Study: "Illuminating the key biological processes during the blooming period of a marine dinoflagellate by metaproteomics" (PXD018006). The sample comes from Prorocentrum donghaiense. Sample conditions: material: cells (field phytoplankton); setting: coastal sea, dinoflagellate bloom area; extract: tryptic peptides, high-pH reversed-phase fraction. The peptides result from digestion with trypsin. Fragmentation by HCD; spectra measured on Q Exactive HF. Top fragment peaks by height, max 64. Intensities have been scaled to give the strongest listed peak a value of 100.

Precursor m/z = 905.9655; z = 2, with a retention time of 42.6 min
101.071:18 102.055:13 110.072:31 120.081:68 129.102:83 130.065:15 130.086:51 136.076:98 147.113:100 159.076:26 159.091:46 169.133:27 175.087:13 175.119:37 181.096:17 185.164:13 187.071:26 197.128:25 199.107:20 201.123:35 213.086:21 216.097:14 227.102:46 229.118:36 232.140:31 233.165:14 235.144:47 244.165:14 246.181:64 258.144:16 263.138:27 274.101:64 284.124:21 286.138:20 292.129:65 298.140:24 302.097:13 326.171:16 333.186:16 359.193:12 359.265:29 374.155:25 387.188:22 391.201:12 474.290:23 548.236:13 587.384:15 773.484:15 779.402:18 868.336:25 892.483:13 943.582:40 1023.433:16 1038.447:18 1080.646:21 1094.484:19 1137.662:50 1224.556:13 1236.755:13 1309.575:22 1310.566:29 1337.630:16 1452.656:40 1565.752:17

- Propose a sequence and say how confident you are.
  1) GEDGSEVGHGLSVLDIVK: 99%

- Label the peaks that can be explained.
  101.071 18 n/a
102.055 13 immonium E
110.072 31 immonium H
120.081 68 n/a
129.102 83 y1-18
130.065 15 n/a
130.086 51 y1-17
136.076 98 n/a
147.113 100 y1
159.076 26 a2
159.091 46 n/a
169.133 27 n/a
175.087 13 n/a
175.119 37 n/a
181.096 17 n/a
185.164 13 n/a
187.071 26 b2
197.128 25 n/a
199.107 20 n/a
201.123 35 n/a
213.086 21 n/a
216.097 14 n/a
227.102 46 n/a
229.118 36 n/a
232.140 31 n/a
233.165 14 n/a
235.144 47 n/a
244.165 14 n/a
246.181 64 y2
258.144 16 internal GLS
263.138 27 n/a
274.101 64 a3
284.124 21 n/a
286.138 20 internal EVG
292.129 65 n/a
298.140 24 n/a
302.097 13 b3
326.171 16 n/a
333.186 16 n/a
359.193 12 n/a
359.265 29 y3
374.155 25 n/a
387.188 22 n/a
391.201 12 n/a
474.290 23 y4
548.236 13 n/a
587.384 15 n/a
773.484 15 y7
779.402 18 n/a
868.336 25 b9
892.483 13 n/a
943.582 40 y9
1023.433 16 n/a
1038.447 18 b11
1080.646 21 y10
1094.484 19 n/a
1137.662 50 y11
1224.556 13 b13
1236.755 13 n/a
1309.575 22 n/a
1310.566 29 n/a
1337.630 16 b14
1452.656 40 b15
1565.752 17 b16

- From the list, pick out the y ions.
  y1, y2, y3, y4, y7, y9, y10 and y11.